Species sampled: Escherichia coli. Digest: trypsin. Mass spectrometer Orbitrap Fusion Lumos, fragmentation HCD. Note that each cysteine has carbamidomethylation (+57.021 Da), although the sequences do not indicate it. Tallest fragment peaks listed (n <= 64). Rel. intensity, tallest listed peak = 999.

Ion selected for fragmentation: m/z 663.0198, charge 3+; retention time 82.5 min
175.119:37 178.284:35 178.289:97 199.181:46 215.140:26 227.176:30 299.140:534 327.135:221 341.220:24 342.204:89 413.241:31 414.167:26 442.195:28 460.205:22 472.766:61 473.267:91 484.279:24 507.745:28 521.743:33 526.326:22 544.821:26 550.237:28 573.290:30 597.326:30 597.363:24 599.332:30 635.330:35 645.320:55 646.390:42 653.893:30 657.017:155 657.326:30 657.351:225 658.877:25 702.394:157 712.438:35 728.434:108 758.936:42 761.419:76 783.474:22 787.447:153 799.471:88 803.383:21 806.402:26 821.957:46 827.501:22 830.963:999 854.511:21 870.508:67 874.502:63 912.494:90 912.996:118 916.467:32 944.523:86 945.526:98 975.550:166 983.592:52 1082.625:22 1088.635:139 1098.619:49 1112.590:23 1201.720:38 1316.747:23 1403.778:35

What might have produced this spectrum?
YYSGISDILTLDETIKR (99%)

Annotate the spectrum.
175.119 (y1 +R) | 646.390 (y5) | 761.419 (y6 +D) | 874.502 (y7 +L) | 975.550 (y8 +T) | 1088.635 (y9 +L) | 544.821 (y9++) | 1201.720 (y10 +I) | 1316.747 (y11 +D) | 658.877 (y11++) | 1403.778 (y12 +S) | 702.394 (y12++) | 758.936 (y13++ +I) | 787.447 (y14++ +G) | 830.963 (y15++ +S) | 912.494 (y16++ +Y) | 327.135 (b2 +YY) | 414.167 (b3 +S) | 821.957 (y15-H2O++) | 299.140 (a2) | 657.017 (precursor-H2O+++) | 657.351 (precursor-NH3+++) | 199.181 (internal IL-CO) | 215.140 (internal LT) | 227.176 (internal IL) | 342.204 (internal DIL) | 912.996 (y16++ isotope)

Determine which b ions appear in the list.
b2 and b3.